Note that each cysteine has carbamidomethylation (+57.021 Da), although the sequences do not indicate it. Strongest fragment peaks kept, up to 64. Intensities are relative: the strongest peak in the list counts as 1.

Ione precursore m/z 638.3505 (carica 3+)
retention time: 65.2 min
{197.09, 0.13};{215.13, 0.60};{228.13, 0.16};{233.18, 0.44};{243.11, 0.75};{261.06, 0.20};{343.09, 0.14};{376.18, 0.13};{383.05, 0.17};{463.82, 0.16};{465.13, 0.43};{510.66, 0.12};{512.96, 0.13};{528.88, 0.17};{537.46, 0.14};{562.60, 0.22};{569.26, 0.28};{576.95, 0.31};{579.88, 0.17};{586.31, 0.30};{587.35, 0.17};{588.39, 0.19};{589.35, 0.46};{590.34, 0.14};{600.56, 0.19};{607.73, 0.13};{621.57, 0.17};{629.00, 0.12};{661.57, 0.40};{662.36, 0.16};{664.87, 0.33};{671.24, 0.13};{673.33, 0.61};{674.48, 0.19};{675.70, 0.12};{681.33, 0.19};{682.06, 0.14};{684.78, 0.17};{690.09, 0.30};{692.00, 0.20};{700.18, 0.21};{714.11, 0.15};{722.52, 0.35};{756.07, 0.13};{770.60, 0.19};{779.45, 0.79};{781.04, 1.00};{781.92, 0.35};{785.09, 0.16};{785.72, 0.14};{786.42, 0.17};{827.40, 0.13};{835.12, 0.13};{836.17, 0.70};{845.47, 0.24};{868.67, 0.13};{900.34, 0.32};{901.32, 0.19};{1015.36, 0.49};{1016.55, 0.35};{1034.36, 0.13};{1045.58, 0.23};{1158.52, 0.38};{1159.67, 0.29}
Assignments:
m/z 779.45: y14 2+
m/z 243.11: b2
m/z 836.17: y15 2+
m/z 215.13: a2
m/z 1158.52: y10
m/z 722.52: y13 2+
m/z 664.87: y12 2+
m/z 900.34: y16 2+
m/z 1159.67: y10 13C
m/z 845.47: y7
m/z 1045.58: y9
m/z 261.06: y2
m/z 588.39: y5
m/z 579.88: y10 2+
m/z 868.67: b8
Candidates:
#1 IEINDGILTVTRPTENK - 0.99
Modifications: none | Chemical formula: C82H141N23O29 | Monoisotopic mass: 1912.0266 Da | Explained intensity: 33% | Backbone bonds with an ion: 10 of 16 | From protein: Large ribosomal subunit protein uL6 (rplF, D6GQ57) | Taxon: Filifactor alocis | Measured neutral mass: 1912.030 Da

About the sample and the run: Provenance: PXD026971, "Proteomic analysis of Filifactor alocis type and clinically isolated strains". The biological material was derived from Filifactor alocis. Sample conditions: material: cells; medium: fastidious anaerobe agar; time: 3 days; extract: tryptic digest (PreOmics iST). Digestion enzyme: trypsin. Spectra from Orbitrap Fusion, fragmentation method HCD. MS2 resolution: low (0.5 m/z tolerance).